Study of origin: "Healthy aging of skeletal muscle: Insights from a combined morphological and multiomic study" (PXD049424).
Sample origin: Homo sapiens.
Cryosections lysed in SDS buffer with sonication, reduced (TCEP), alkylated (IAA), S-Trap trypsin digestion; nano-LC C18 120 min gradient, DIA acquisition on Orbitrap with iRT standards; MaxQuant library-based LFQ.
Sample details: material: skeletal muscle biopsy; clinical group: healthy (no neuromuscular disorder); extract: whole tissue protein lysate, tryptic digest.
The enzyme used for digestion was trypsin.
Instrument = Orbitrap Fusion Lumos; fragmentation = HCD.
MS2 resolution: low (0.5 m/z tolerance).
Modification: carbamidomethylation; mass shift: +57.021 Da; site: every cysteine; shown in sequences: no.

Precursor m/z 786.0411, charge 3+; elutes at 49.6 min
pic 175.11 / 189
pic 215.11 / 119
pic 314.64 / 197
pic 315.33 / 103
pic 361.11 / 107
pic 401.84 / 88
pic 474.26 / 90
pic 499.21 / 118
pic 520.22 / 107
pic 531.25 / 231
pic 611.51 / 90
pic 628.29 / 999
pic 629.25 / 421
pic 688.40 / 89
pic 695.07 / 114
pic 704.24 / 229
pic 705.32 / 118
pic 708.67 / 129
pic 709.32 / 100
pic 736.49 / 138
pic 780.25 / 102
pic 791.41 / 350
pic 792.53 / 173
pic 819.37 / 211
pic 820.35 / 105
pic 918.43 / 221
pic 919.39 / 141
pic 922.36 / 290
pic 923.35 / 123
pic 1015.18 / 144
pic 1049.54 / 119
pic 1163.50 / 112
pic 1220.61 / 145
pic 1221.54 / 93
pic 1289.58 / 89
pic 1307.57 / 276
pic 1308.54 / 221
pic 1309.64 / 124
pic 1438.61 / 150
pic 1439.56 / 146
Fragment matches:
m/z 175.11: y1 +R
m/z 361.11: y3 +AD
m/z 474.26: y4 +I
m/z 531.25: y5 +G
m/z 628.29: y6 +P
m/z 314.64: y6(2+)
m/z 791.41: y7 +Y
m/z 922.36: y8 +M
m/z 1163.50: y11 +GT[Dehydrated]T
m/z 1220.61: y12 +G
m/z 1307.57: y13 +S
m/z 1438.61: y14 +M
m/z 520.22: b4
m/z 819.37: b7 +ANN
m/z 918.43: b8 +V
m/z 1049.54: b9 +M
m/z 1289.58: y13-18
m/z 709.32: b14-17(2+) or b14-18(2+)
m/z 780.25: precursor-18(3+)
m/z 629.25: y6 M+1
m/z 792.53: y7 M+1
m/z 820.35: b7 M+1
m/z 919.39: b8 M+1
m/z 923.35: y8 M+1
m/z 1221.54: y12 M+1
m/z 1308.54: y13 M+1
m/z 1439.56: y14 M+1
Potential peptides:
- KDLYANNVMSGGT[Dehydrated]TMYPGIADR 0.40
- KDLYANNVMSGGTT[Dehydrated]MYPGIADR 0.40
- KDLYANNVMS[Dehydrated]GGTTMYPGIADR 0.05
Too few site-determining ions to place the modification firmly.
Source protein: Actin, alpha skeletal muscle (ACTA1, P68133); Position in protein: 293-314; Organism: Homo sapiens